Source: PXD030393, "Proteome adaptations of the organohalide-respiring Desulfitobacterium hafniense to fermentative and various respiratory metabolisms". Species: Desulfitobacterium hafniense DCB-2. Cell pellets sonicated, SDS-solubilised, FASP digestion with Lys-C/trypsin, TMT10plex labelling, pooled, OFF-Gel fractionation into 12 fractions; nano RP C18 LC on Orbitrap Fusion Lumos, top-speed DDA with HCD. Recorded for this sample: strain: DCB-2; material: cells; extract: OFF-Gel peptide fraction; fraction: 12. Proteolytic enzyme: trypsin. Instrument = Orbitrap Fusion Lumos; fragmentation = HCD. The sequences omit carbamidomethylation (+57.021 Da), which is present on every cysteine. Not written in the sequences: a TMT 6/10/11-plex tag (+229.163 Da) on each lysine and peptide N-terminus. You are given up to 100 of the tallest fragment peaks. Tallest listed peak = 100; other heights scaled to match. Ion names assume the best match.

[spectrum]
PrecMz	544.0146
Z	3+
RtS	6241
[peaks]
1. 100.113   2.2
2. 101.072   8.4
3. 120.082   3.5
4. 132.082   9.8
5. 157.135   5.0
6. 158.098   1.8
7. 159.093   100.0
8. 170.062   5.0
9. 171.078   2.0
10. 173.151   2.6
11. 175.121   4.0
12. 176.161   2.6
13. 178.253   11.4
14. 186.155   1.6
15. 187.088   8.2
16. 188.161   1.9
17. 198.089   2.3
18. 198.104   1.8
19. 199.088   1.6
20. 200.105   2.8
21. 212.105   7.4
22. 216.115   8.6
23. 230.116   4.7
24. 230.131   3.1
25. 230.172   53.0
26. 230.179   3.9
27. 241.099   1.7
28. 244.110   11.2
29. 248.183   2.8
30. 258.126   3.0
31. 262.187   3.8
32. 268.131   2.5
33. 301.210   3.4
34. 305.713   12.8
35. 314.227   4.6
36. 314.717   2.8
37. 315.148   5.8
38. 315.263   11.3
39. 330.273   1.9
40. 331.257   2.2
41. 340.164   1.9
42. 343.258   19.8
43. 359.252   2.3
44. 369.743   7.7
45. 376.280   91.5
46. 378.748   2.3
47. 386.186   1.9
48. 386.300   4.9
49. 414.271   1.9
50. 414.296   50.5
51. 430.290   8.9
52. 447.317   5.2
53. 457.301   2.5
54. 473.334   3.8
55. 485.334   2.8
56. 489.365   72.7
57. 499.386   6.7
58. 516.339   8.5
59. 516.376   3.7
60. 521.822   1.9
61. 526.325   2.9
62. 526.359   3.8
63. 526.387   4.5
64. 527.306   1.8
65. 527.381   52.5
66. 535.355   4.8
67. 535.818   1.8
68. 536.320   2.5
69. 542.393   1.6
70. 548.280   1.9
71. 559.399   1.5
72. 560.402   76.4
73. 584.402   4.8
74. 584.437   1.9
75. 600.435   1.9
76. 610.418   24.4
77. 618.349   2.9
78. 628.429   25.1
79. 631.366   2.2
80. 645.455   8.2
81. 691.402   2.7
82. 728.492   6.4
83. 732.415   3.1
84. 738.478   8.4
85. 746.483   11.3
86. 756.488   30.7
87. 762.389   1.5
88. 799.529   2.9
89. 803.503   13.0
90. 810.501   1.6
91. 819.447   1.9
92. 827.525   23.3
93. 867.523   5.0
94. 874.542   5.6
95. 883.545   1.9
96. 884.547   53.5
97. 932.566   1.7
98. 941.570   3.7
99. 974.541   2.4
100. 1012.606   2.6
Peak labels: 101.072 imm(Q), 159.093 imm(W), 200.105 internal QA, 212.105 internal TQ-H2O, 216.115 internal GW-CO, 230.116 internal TQ, 230.131 internal WA-CO, 230.172 intact tag, 244.110 internal GW, 258.126 internal WA, 315.148 internal AGW, 315.263 a1+, 343.258 b1+, 359.252 y1-NH3+, 376.280 y1+, 386.186 internal AGWA, 386.300 a2+, 414.296 b2+, 489.365 y2+, 499.386 a3+, 527.381 b3+, 542.393 y3-H2O+, 560.402 y3+, 600.435 a4+, 610.418 b4-H2O+, 628.429 b4+, 728.492 a5+, 738.478 b5-H2O+, 746.483 y4+, 756.488 b5+, 799.529 a6+, 803.503 y5+, 810.501 b6-NH3+, 827.525 b6+, 867.523 b7-NH3+, 874.542 y6+, 884.547 b7+
Best candidate: LAITQAGWAIK - very high
Elemental formula: C71[13C]8H130N16[15N]2O18
Theoretical neutral mass: 1629.0020 Da
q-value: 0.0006